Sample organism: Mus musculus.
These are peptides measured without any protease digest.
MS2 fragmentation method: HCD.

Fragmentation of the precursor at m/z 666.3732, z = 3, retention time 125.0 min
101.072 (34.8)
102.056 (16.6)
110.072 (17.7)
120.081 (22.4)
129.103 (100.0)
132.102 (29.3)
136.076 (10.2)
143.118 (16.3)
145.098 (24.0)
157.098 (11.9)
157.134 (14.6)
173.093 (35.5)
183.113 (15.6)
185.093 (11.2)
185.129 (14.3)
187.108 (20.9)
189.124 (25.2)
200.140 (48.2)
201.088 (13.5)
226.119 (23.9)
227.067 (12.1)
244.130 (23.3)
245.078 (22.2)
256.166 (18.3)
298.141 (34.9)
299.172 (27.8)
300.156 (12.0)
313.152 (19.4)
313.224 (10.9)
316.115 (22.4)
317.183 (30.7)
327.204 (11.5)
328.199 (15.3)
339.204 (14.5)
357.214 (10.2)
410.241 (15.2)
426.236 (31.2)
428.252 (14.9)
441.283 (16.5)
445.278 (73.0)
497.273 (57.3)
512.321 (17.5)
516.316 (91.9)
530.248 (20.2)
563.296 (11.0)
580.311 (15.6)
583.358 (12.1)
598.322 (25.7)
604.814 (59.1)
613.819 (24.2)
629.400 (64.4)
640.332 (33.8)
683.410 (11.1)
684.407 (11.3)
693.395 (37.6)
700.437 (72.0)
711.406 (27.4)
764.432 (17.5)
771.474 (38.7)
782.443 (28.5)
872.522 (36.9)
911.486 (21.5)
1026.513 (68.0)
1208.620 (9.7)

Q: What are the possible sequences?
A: SPQLATLAEDVTAALAKQGL
Reliability: 99%

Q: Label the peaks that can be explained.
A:
y5 516.316
y4 445.278
y7 700.437
b10 1026.513
y6 629.400
b5 497.273
int(AK) 200.140
y8 771.474
b7-H2O 693.395
y9 872.522
int(AT) 173.093
imm. Q 101.072
b4 426.236
y3 317.183
y1 132.102
b8 782.443
y3-H2O 299.172
b7 711.406
b6 598.322
y2 189.124
int(AT-CO) 145.098
int(PQ) 226.119
int(TAA) 244.130
int(AED) 316.115
int(ED) 245.078
b9 911.486
b3 313.152
int(AAL) 256.166
b8-H2O 764.432
imm. E 102.056
int(LAKQ) 441.283
b6-H2O 580.311
int(AKQ) 328.199
int(PQLA) 410.241
y4-NH3 428.252
int(LA-CO) 157.134
int(PQL) 339.204
int(LA) 185.129
int(AE) 201.088
int(ED-H2O) 227.067
y3-NH3 300.156
a2 157.098
int(AALA) 327.204
b2 185.093
y7-NH3 683.410
int(LAK) 313.224
int(ATLA) 357.214
b12-H2O 1208.620

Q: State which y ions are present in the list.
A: y1, y2, y3, y4, y5, y6, y7, y8 and y9.

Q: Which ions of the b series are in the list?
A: b2, b3, b4, b5, b6, b7, b8, b9 and b10.

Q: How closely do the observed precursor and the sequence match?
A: Theoretical m/z = 666.3686, thus error = +6.9 ppm.